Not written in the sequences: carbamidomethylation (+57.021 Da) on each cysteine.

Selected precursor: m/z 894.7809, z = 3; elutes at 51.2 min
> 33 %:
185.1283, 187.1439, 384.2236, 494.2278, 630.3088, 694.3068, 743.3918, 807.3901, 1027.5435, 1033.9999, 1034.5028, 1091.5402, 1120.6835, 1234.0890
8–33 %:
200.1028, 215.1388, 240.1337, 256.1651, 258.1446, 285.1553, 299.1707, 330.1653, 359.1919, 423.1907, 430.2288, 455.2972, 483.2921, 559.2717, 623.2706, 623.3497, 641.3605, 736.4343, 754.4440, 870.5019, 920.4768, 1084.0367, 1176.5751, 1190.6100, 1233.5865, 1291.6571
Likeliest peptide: AIAQVGTISANSDYTVGNLIAEAM(+15.99)EK - near certain, 99%
Theoretical neutral mass: 2681.3218 Da; Mass error: -0.4 ppm; Intensity explained: 73%; Backbone bonds with an ion: 15 of 25; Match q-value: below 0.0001; Order taken from the database: A1-I2, G6-T7, S9-Y14, G17-N18, M24-K26
Annotation: y3 (423.19) | y4 (494.23) | y5 (623.27) | y6 (694.31) | y7 (807.39) | y8 (920.48) | y10 (1091.54) | y11 (1190.61) | y12 (1291.66) | b2 (185.13) | b3 (256.17) | b4 (384.22) | b5 (483.29) | b7 (641.36) | b8 (754.44) | y2-18 (258.14) | y3-64 (359.19) | y4-64 (430.23) | y5-64 (559.27) | y6-64 (630.31) | y7-64 (743.39) | y10-64 (1027.54) | b7-18 (623.35) | b8-18 (736.43) | a5 (455.30) | TI-28 internal (187.14) | AQ internal (200.10) | TI internal (215.14) | QVG internal (285.16) | AQV internal (299.17)

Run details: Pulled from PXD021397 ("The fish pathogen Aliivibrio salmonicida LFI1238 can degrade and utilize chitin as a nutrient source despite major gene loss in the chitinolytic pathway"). Sample organism: Aliivibrio salmonicida LFI1238. Conditions of this sample: strain: LFI1238; medium: minimal medium with 1% beta-chitin as sole carbon source; time: mid-exponential phase. Protein cleavage by trypsin. Precursors were fragmented using HCD; instrument: Q Exactive.